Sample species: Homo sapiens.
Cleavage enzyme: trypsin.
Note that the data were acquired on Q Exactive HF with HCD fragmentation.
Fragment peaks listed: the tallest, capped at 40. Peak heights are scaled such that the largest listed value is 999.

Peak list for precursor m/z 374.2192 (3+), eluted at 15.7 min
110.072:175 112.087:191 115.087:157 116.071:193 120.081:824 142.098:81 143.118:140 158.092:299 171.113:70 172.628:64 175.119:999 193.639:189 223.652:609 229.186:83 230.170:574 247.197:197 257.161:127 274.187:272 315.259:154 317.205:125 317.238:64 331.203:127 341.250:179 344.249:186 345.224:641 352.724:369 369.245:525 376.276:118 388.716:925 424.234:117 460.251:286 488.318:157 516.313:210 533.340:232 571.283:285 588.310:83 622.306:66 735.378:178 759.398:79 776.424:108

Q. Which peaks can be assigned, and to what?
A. y1+ 175.119, y2+ 274.187, y3+ 345.224, y4+ 460.251, y5+ 588.310, y6+ 735.378, b1++ 193.639, b2+ 533.340, b3++ 331.203, b4+ 776.424, b4++ 388.716, b5++ 424.234, y1-NH3+ 158.092, y2-NH3+ 257.161, y5-NH3+ 571.283, b2-NH3+ 516.313, b4-NH3+ 759.398, int. AV-CO 143.118, int. AV 171.113, R-NH3 immonium 112.087, F immonium 120.081, whole tag 230.170

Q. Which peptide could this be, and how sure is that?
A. [TMT6plex]-RFQDAVR
Confidence: 0.99